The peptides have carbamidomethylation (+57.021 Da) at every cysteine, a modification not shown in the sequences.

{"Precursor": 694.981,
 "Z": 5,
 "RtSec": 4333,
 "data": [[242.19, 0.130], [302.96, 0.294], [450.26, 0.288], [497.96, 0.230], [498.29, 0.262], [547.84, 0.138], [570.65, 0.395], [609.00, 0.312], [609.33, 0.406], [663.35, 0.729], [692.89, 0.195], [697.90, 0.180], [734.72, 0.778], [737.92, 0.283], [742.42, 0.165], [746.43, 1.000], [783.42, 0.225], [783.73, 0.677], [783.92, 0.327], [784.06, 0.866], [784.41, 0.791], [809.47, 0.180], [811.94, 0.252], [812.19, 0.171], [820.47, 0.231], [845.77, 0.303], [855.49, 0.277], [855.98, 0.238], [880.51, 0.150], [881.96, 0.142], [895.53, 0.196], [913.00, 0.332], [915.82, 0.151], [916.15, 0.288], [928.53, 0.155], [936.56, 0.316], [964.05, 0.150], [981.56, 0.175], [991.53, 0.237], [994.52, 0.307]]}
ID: AGVLKEKPLWFDVYDAFPPLREPVFQRPR
Estimated confidence: fairly confident
Lower-ranked matches: -
PTMs: none
Chemical formula: C166H248N42O40
Theoretical neutral mass: 3469.8663 Da
Backbone bonds with an ion: 11 of 28
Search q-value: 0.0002
Protein: Small ribosomal subunit protein mS23 (MRPS23, Q9Y3D9)
Species: Homo sapiens
Neutral mass: 3469.869 Da
Order not shown by the fragments: A1-K7, P8-L9, A16-F17, P19-E22, P23-R29
Ions assigned: 242.19 [int. LK]; 450.26 [y_7++]; 497.96 [y_12+++]; 498.29 [y_12+++ M+1]; 570.65 [y_14+++]; 609.00 [y_15+++]; 609.33 [y_15+++ M+1]; 663.35 [y_16+++]; 692.89 [b_12++]; 697.90 [y_11++]; 734.72 [y_18+++]; 737.92 [y_12-NH3++]; 742.42 [b_13++]; 746.43 [y_12++]; 783.73 [y_19+++]; 845.77 [y_20+++]; 855.49 [y_14++]; 913.00 [y_15++]; 915.82 [y_22+++]; 916.15 [y_22+++ M+1]; 994.52 [y_16++]

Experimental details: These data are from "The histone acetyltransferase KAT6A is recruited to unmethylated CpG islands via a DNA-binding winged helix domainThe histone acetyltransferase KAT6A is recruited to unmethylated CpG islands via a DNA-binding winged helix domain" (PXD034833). Organism(s): Homo sapiens. The sample: strain: HEK293; material: cells; extract: FLAG immunoprecipitation. Peptides were generated by digestion with trypsin. Fragmentation: HCD; instrument: Q Exactive HF.